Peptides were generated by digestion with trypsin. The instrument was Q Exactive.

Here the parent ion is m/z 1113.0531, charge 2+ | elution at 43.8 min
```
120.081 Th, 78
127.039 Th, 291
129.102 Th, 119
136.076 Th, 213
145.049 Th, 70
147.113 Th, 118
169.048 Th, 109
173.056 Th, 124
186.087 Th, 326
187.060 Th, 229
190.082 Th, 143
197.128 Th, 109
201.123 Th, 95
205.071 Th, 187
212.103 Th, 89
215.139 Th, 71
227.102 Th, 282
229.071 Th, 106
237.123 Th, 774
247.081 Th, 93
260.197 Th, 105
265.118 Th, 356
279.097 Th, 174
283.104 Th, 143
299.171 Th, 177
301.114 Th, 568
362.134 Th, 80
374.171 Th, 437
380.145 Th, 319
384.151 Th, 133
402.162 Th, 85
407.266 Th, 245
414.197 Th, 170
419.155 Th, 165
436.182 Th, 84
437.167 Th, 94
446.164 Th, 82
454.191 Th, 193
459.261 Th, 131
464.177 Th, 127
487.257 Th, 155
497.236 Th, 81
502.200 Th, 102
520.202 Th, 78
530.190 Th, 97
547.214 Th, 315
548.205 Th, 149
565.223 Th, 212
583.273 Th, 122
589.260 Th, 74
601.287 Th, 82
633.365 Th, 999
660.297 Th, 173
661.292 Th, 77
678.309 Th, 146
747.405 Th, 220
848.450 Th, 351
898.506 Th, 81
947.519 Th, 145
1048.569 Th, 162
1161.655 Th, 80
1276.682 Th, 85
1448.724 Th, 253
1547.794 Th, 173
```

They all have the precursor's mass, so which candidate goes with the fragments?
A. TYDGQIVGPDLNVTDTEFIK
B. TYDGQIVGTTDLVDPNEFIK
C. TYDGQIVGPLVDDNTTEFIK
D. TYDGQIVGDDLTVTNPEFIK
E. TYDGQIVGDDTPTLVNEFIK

Answer: D, TYDGQIVGDDLTVTNPEFIK.

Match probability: 99%
Peak assignments: {"120.081": "imm F", "129.102": "y1-H2O", "136.076": "imm Y", "147.113": "y1", "173.056": "internal DG", "186.087": "internal GQ", "197.128": "internal LT-H2O", "201.123": "internal TV", "212.103": "internal NP", "215.139": "internal LT", "227.102": "internal PE", "237.123": "a2", "260.197": "y2", "265.118": "b2", "279.097": "internal YD", "299.171": "internal GQI", "301.114": "internal DGQ", "362.134": "b3-H2O", "374.171": "internal PEF", "380.145": "b3", "407.266": "y3", "414.197": "internal DGQI", "419.155": "b4-H2O", "437.167": "b4", "464.177": "internal YDGQ", "487.257": "internal PEFI", "547.214": "b5-H2O", "565.223": "b5", "633.365": "y5", "660.297": "b6-H2O", "678.309": "b6", "747.405": "y6", "848.450": "y7", "947.519": "y8", "1048.569": "y9", "1161.655": "y10", "1276.682": "y11", "1448.724": "y13", "1547.794": "y14"}